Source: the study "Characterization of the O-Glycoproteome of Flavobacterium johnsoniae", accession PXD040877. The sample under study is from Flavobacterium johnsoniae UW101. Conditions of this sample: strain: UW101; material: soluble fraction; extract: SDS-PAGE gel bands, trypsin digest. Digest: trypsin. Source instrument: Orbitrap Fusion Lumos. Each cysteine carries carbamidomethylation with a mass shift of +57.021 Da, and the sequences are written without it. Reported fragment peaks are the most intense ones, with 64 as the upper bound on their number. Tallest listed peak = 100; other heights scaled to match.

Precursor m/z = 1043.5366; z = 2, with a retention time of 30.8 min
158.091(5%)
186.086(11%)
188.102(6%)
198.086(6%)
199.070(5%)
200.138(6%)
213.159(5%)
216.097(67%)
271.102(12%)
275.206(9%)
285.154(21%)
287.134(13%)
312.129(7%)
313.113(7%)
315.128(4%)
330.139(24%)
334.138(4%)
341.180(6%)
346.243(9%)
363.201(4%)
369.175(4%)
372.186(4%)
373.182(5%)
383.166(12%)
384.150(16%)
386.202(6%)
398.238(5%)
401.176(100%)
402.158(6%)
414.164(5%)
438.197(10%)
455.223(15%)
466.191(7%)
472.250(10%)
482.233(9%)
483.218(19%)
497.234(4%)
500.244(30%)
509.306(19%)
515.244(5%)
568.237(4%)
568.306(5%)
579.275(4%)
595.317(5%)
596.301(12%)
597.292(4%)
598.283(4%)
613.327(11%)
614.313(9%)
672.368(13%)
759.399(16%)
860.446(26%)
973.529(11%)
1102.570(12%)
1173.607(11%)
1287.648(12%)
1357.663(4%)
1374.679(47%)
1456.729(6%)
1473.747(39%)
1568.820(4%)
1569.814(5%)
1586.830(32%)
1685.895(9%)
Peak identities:
158.091	NA-CO internal
186.086	NA internal
188.102	a2
198.086	b2-H2O
199.070	b2-NH3
200.138	AK internal
213.159	VI internal
216.097	b2
275.206	y2
285.154	NAV internal
287.134	TNA internal
312.129	b3-H2O
313.113	b3-NH3
315.128	NAE internal
330.139	b3
346.243	y3
363.201	YAK internal
372.186	VSNA internal
373.182	a4
383.166	b4-H2O
384.150	b4-NH3
386.202	TNAV internal
398.238	NAVI internal
401.176	b4
402.158	SNAE internal
414.164	SYY internal
472.250	a5
482.233	b5-H2O
483.218	b5-NH3
500.244	b5
509.306	y4
595.317	b6-H2O
596.301	b6-NH3
613.327	b6
672.368	y5
759.399	y6
860.446	y7
973.529	y8
1102.570	y9
1173.607	y10
1287.648	y11
1357.663	y12-NH3
1374.679	y12
1456.729	y13-NH3
1473.747	y13
1568.820	y14-H2O
1569.814	y14-NH3
1586.830	y14
1685.895	y15
Leading candidate: NTNAVIVSNAEITSYYAKK
Confidence in the match: 99%
PTMs: none | Elemental formula: C92H148N24O31 | Calculated monoisotopic mass: 2085.0742 Da | Precursor error: -7.5 ppm | Explained intensity: 88% | Cleavages seen: 16 of 18 | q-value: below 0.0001 | Protein: UPF0173 metal-dependent hydrolase Fjoh_2786 (Fjoh_2786, A5FG55) | Organism: Flavobacterium johnsoniae | Measured neutral mass: 2085.059 Da | Order not fixed by the main ion series: N1-T2